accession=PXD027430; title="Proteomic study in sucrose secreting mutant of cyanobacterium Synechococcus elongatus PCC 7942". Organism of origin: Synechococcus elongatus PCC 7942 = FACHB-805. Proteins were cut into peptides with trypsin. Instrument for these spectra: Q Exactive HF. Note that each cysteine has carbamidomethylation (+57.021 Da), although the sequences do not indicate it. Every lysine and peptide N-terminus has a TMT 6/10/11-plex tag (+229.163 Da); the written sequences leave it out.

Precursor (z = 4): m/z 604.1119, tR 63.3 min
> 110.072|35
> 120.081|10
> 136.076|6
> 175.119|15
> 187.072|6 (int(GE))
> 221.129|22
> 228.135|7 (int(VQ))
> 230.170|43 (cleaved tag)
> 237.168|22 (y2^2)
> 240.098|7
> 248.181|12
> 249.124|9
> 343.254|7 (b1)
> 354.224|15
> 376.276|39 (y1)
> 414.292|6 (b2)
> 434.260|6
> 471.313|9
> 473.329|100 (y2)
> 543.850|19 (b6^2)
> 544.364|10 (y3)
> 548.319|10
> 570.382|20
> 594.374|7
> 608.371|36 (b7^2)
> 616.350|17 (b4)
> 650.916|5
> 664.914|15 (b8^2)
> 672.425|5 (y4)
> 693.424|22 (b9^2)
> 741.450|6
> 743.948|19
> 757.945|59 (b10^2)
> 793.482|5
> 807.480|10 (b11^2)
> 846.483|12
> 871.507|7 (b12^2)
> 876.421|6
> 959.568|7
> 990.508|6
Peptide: LASDLKELGEVQQAPK
Match probability: 99%
Modified residues: only the fixed ones
Formula: C99[13C]12H188N23[15N]3O32
Calculated monoisotopic mass: 2412.4197 Da
Cleavages seen: 13 of 15
Protein: Translation initiation factor IF-3 (infC, Q31S72)
Species: Synechococcus elongatus
Neutral mass: 2412.418 Da